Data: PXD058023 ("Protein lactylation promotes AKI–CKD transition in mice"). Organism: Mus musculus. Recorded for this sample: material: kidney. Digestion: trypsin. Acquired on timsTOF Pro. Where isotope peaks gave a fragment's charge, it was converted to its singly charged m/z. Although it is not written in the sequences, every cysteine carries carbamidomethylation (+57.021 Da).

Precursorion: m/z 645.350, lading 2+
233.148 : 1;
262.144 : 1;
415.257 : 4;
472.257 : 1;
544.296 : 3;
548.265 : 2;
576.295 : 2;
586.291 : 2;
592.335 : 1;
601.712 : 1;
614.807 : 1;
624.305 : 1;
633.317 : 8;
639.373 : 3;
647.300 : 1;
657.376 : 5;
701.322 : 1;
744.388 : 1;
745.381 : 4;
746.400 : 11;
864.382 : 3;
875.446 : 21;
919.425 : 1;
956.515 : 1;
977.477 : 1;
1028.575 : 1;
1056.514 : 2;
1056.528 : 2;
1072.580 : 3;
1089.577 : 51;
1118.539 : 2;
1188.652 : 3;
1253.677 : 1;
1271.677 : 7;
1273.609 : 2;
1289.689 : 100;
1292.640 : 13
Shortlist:
#1 TVK(hib)ELGNSLDK - very likely
Matched intensity: 78%
Order not fixed by the main ion series: N7-L9, D10-K11
Annotation:
mz,ion
262.144,y2+
576.295,y5+
633.317,y6+
746.400,y7+
875.446,y8+
1089.577,y9+
1188.652,y10+
415.257,b3+
544.296,b4+
657.376,b5+
1028.575,b9+
639.373,b5-H2O+
1289.689,prec+